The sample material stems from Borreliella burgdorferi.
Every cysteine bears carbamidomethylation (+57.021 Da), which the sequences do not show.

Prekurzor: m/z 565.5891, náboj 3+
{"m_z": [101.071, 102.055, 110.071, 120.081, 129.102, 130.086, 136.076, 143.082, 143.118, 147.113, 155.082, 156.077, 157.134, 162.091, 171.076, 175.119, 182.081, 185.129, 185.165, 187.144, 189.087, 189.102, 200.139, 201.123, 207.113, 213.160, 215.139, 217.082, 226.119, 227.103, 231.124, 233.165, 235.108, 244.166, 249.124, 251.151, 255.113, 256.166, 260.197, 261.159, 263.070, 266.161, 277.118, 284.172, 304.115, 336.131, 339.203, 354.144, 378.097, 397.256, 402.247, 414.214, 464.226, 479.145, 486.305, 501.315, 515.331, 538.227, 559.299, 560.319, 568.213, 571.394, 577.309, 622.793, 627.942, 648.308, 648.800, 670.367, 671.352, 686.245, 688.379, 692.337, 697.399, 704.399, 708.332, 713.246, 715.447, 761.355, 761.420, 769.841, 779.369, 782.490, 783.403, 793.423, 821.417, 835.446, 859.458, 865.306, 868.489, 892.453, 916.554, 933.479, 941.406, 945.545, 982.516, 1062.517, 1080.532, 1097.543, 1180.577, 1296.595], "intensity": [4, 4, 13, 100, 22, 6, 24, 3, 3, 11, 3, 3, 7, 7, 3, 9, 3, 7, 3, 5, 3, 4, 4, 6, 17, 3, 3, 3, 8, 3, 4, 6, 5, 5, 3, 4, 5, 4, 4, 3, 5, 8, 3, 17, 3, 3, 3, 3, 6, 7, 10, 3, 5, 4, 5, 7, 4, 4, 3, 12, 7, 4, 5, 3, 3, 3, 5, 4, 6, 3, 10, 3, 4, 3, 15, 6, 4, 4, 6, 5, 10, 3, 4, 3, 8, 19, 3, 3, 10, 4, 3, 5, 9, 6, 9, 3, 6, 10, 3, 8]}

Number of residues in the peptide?
Residues: 13.

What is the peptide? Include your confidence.
FSTDM(ox)DFFQYLHK, 99%

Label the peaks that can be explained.
101.071 -> imm Q, 110.071 -> imm H, 120.081 -> imm F, 129.102 -> y1-18, 130.086 -> y1-17, 136.076 -> imm Y, 147.113 -> y1, 171.076 -> internal ST-18, 189.087 -> internal ST, 207.113 -> a2, 217.082 -> internal TD, 235.108 -> b2, 251.151 -> internal LH, 263.070 -> internal DM(ox), 266.161 -> y2-18, 284.172 -> y2, 304.115 -> internal STD, 378.097 -> internal DM(ox)D, 397.256 -> y3, 414.214 -> internal YLH, 479.145 -> internal TDM(ox)D, 538.227 -> internal DFFQ, 560.319 -> y4, 622.793 -> y9^2+, 671.352 -> y5-17, 688.379 -> y5, 713.246 -> b6, 835.446 -> y6, 982.516 -> y7, 1097.543 -> y8, 1180.577 -> y9-64